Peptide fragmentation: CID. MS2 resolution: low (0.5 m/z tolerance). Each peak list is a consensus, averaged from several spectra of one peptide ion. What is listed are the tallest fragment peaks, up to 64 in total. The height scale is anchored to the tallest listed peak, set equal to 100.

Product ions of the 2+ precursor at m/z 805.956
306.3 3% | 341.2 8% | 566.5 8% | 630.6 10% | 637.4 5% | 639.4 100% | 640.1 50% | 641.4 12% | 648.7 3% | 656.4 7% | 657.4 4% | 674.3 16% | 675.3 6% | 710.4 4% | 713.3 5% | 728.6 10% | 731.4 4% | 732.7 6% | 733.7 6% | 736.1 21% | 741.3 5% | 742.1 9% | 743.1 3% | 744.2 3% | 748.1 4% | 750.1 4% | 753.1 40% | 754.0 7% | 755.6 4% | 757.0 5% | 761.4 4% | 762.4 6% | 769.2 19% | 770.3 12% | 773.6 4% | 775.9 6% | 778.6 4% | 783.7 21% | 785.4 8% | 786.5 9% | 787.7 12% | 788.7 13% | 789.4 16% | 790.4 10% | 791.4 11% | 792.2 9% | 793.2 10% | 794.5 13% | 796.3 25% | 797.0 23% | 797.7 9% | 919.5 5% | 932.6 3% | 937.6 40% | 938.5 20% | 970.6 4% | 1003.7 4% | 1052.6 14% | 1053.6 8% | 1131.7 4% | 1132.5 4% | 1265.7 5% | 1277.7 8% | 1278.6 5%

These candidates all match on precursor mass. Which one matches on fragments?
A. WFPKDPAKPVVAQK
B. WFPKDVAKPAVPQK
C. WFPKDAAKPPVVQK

A fits best. Matched b and y ions by option: 11 for A, 8 for B and 7 for C.

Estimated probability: 99%
Peak annotations:
a2: 306.3
y12-H2O^2: 630.6
y12^2: 639.4
y6: 641.4
b5-H2O: 656.4
b5: 674.3
b5+i: 675.3
parent-H2O^2: 797.0
parent-NH3^2: 797.7
y9: 937.6
y9+i: 938.5
b8: 970.6
y10: 1052.6
y10+i: 1053.6
b11: 1265.7
y12: 1277.7
y12+i: 1278.6